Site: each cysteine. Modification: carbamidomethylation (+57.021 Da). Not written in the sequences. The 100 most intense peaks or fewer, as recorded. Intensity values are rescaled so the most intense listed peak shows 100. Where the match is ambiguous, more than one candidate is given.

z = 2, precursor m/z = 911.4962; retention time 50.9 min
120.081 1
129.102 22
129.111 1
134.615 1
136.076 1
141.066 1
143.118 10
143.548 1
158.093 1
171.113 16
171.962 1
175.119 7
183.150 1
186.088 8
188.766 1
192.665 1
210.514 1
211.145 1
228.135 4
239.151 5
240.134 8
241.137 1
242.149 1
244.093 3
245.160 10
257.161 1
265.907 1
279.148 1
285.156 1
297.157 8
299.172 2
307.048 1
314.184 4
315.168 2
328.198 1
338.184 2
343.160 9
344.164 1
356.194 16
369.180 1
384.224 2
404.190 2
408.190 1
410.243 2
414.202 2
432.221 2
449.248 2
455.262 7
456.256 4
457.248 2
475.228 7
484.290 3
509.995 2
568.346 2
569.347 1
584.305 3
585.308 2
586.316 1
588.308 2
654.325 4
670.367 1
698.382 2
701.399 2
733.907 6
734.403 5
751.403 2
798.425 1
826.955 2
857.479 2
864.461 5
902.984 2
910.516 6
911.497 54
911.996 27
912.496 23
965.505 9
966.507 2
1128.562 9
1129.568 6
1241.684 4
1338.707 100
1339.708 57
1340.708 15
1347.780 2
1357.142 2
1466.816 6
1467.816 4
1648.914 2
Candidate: GLGQKPLYTYLIAGGDR (0.99)
PTMs: none
Theoretical neutral mass: 1820.9785 Da
Intensity explained: 75%
Bond coverage: 12 of 16
From protein: Glucokinase regulatory protein (GCKR, Q14397)
Organism: Homo sapiens
Residues whose order the peaks leave open: G1-L2, P6-L7, G14-D16
Explained peaks: 1338.71 is y12; 1339.71 is y12 13C; 911.50 is prec^2; 912.00 is prec^2 13C; 912.50 is prec^2 13C2; 171.11 is b2; 356.19 is b4; 1340.71 is y12 13C2; 143.12 is a2; 965.51 is y9; 1128.56 is y10; 186.09 is internal-GQ; 475.23 is y5; 175.12 is y1; 733.91 is y13^2; 1129.57 is y10 13C; 1466.82 is y13; 864.46 is y8; 734.40 is y13^2 13C; 228.14 is b3; 314.18 is internal-GQK; 1467.82 is y13 13C; 484.29 is b5; 338.18 is b4-H2O; 966.51 is y9 13C; 902.98 is prec-NH3^2; 857.48 is b8; 701.40 is y7; 404.19 is y4; 588.31 is y6; 1347.78 is b12; 299.17 is internal-LGQ; 751.40 is internal-PLYTYL; 211.15 is internal-PL; 328.20 is a4; 257.16 is internal-QK; 242.15 is internal-IAG; 183.15 is internal-PL-CO; 136.08 is immonium Y; 158.09 is y1-NH3

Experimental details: Sample from Homo sapiens. Digestion of the proteins employed trypsin. Dissociation method: HCD.